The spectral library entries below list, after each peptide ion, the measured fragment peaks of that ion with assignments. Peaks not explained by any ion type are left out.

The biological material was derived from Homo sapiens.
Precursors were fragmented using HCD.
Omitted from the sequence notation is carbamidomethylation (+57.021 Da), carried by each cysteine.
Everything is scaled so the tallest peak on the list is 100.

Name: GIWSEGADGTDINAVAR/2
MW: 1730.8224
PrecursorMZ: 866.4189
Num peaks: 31
143.118 10 a2
159.092 100 W immonium
171.113 7 b2
175.119 14 y1
217.081 7 internal SE
246.156 9 y2
256.094 4 internal SEG-18
256.109 9 internal WS-18
274.105 7 internal SEG
274.120 8 internal WS
285.156 7 internal NAV
299.172 4 internal INA
345.223 5 y3
357.192 9 b3
416.261 8 y4
444.227 5 b4
530.304 16 y5
555.258 5 b5-18
643.388 28 y6
758.416 11 y7
859.462 15 y8
916.483 60 y9
1031.510 46 y10
1102.547 21 y11
1141.556 7 y12-18
1159.568 83 y12
1270.597 9 y13-18
1288.612 32 y13
1357.626 10 y14-18
1375.643 63 y14
1561.709 4 y15
Chance of being right: 99%

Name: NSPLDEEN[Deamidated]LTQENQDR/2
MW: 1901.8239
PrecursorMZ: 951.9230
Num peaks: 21
101.072 11 Q immonium
102.056 9 E immonium
175.118 25 y1
202.083 10 b2
290.147 8 y2
299.136 20 b3
326.172 46 internal PLD
455.213 20 internal PLDE
532.248 12 y4
584.255 25 internal PLDEE
656.293 8 b6
789.351 23 y6
842.371 9 y14-18^2
851.383 100 y14^2
890.398 48 y7
942.917 8 precursor-18^2
943.408 11 precursor-17^2
1101.487 9 y9-17
1118.510 42 y9
1247.550 28 y10
1491.635 34 y12
Chance of being right: 98%

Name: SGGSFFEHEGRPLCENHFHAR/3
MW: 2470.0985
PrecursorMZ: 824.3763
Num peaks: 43
110.071 11 H immonium
117.066 10 a2
120.081 36 F immonium
145.061 28 b2
175.119 39 y1
202.083 27 b3
244.094 8 internal EN
246.157 12 y2
249.100 6 internal EH-18
261.120 10 a4
267.110 8 internal EH
271.104 31 b4-18
274.120 7 internal LC
289.115 27 b4
366.189 8 y3-17
383.215 14 y3
408.189 18 a5
418.173 22 b5-18
436.185 9 b5
530.283 11 y4
596.266 7 b11^2
640.802 9 y10^2
667.341 10 y5
738.854 7 y12-17^2
747.363 45 y12^2
776.355 9 y19^3
781.384 13 y6
795.368 7 y20^3
803.372 10 y13-17^2
811.885 49 y13^2
818.373 9 precursor-18^3
871.900 24 y14-17^2
880.414 100 y14^2
935.936 9 y15-18^2
936.427 23 y15-17^2
944.936 78 y15^2
1009.960 18 y16-17^2
1018.470 88 y16^2
1070.462 11 y8
1083.494 16 y17-17^2
1092.005 25 y17^2
1164.030 13 y19^2
1280.595 27 y10
Chance of being right: 99%